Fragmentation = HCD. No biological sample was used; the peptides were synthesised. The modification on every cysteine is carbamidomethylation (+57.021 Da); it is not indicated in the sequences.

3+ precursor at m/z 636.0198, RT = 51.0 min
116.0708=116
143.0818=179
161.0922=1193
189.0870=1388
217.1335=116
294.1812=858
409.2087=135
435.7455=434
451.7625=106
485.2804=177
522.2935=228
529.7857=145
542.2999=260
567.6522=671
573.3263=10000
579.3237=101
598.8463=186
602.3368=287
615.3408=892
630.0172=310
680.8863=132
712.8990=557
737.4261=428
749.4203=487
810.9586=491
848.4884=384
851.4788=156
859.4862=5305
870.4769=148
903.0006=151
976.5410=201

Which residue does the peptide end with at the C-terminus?
Lysine, written K.

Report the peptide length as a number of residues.
Peptide length = 16 residues.

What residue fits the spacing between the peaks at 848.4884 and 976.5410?
The step is 128.0526; glutamine (Q) has residue mass 128.0586 and matches it.

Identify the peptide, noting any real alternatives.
{"TSPFLREVQVNLIDFK": 0.99}

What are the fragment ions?
a2 (161.0922) | b2 (189.0870) | y2 (294.1812) | y3 (409.2087) | y4 (522.2935) | b9^2 (529.7857) | y14^3 (573.3263) | b10^2 (579.3237) | y15^3 (602.3368) | precursor-18^3 (630.0172) | y11^2 (680.8863) | y12^2 (737.4261) | y6 (749.4203) | y13^2 (810.9586) | y7 (848.4884) | y14^2 (859.4862) | y15^2 (903.0006) | y8 (976.5410)